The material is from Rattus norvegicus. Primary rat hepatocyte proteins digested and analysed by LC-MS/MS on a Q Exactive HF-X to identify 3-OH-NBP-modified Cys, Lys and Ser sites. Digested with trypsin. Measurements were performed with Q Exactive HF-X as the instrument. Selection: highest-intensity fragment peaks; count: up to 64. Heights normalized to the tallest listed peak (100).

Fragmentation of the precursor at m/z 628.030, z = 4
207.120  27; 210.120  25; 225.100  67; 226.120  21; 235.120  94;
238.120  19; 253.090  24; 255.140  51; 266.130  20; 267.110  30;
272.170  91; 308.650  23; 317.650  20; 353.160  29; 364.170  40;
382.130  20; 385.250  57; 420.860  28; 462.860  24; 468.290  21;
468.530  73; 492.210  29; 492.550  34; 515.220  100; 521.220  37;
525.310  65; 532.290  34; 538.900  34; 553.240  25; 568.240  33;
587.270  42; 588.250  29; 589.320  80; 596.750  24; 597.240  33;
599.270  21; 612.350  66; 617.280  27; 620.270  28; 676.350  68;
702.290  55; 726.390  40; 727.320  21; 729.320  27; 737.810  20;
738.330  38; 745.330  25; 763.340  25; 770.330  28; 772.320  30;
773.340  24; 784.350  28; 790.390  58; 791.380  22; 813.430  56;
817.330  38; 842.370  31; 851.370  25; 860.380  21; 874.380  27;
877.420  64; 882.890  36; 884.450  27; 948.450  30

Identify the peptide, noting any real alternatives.
* GTPHSHQPQHSDHDASNSGM(ox)LPR, 0.99

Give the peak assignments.
b3-18: 238.120
y2: 272.170
int SHQ: 353.160
b7-18(2+): 364.170
y3: 385.250
y4-64: 468.290
b14(3+): 521.220
y4: 532.290
int PHSHQ: 587.270
y5: 589.320
b6-18: 599.270
y6-64: 612.350
b6: 617.280
y6: 676.350
y7-64: 726.390
b7-18: 727.320
y14-64(2+): 738.330
b7: 745.330
y14(2+): 770.330
b14-18(2+): 772.320
y21(3+): 784.350
y7: 790.390
b16-18(2+): 851.370
b16(2+): 860.380
y16-17(2+): 874.380
y8: 877.420
y16(2+): 882.890
y9: 948.450

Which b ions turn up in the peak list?
b6, b7, b14 and b16.